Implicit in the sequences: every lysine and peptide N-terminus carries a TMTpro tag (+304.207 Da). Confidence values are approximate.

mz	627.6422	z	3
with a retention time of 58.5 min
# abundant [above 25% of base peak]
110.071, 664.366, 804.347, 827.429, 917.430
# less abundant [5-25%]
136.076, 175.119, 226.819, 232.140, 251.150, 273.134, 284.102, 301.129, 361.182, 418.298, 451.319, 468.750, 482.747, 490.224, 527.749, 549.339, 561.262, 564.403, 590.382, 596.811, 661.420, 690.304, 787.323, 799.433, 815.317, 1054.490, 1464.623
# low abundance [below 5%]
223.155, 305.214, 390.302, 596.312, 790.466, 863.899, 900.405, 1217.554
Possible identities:
1) LMDYHLNEAEEGR (0.99)
Calculated mass: 1879.9059 Da
Explained intensity: 88%
Bonds covered: 12 of 12
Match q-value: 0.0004
Order not fixed by the main ion series: none
Ions assigned: 664.366: b3; 110.071: imm H; 827.429: b4; 804.347: y7; 917.430: y8; 561.262: y5; 482.747: b5²⁺; 690.304: y6; 232.140: y2; 799.433: a4; 418.298: b1; 301.129: internal YH; 361.182: y3; 136.076: imm Y; 1054.490: y9; 787.323: y7-NH3; 527.749: y9²⁺; 549.339: b2; 490.224: y4; 273.134: internal YH-CO; 596.811: b7²⁺ iso1; 175.119: y1; 251.150: internal HL; 1217.554: y10; 900.405: y8-NH3; 596.312: b7²⁺; 223.155: internal HL-CO; 305.214: cleaved tag; 390.302: a1

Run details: Digestion of the proteins employed trypsin. Instrument | Orbitrap Fusion Lumos.